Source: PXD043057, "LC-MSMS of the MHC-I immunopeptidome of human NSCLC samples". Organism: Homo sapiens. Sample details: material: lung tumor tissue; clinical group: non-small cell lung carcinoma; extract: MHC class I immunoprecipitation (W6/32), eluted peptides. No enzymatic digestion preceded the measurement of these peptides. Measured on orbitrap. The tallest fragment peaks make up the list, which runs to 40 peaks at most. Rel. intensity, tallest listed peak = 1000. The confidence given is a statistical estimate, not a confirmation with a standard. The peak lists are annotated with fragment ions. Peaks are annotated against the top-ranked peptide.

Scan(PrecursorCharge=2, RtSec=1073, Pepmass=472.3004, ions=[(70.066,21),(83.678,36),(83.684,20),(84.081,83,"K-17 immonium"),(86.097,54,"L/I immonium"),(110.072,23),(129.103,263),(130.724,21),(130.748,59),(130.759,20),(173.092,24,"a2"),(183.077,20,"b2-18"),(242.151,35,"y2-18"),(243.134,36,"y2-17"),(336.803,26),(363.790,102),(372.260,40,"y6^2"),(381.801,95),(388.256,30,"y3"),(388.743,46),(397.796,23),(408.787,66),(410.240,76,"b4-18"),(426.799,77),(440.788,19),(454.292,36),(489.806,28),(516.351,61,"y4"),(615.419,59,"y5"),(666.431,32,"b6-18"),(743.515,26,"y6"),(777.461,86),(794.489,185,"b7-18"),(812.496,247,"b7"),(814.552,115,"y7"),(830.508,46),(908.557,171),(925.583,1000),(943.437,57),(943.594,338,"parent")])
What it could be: {"EAKVKKQL": "almost certain"}
Elemental formula: C42H78N12O12; Calculated monoisotopic mass: 942.5862 Da; Precursor error: +0.0 ppm; Intensity explained: 38%; Bond coverage: 6 of 7; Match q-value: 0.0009; Observed mass: 942.586 Da